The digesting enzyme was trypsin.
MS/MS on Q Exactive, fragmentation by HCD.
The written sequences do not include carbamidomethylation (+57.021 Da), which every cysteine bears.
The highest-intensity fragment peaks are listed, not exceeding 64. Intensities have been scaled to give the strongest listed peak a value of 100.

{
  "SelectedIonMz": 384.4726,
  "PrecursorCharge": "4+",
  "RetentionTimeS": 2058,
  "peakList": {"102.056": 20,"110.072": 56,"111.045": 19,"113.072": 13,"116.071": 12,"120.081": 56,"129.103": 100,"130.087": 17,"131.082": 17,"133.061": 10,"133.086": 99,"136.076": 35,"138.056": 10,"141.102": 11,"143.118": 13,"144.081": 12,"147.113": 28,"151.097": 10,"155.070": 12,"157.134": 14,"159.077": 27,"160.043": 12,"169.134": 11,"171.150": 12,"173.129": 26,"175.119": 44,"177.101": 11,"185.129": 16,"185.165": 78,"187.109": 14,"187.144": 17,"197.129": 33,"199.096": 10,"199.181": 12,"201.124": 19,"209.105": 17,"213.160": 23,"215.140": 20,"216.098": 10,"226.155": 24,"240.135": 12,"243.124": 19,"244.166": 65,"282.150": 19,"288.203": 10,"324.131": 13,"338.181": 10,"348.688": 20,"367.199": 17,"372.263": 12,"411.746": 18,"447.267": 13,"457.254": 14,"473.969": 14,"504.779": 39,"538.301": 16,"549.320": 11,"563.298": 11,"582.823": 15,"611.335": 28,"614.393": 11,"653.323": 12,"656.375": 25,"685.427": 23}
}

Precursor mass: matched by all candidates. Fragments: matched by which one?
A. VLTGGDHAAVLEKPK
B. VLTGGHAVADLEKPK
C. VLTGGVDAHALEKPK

C fits best. b and y ions matched: 7 for A, 7 for B and 11 for C.

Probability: 0.99
Annotated peaks:
129.103 y(1)-H2O
185.165 a(2)
244.166 y(2)
110.072 immonium H
504.779 y(9)++
611.335 y(12)++
147.113 y(1)
226.155 y(2)-H2O
213.160 b(2)
685.427 y(6)
102.056 immonium E
411.746 y(7)++
130.087 y(1)-NH3
582.823 y(11)++
447.267 y(8)++
324.131 internal-DAH
372.263 y(3)
614.393 y(5)
216.098 internal-TGG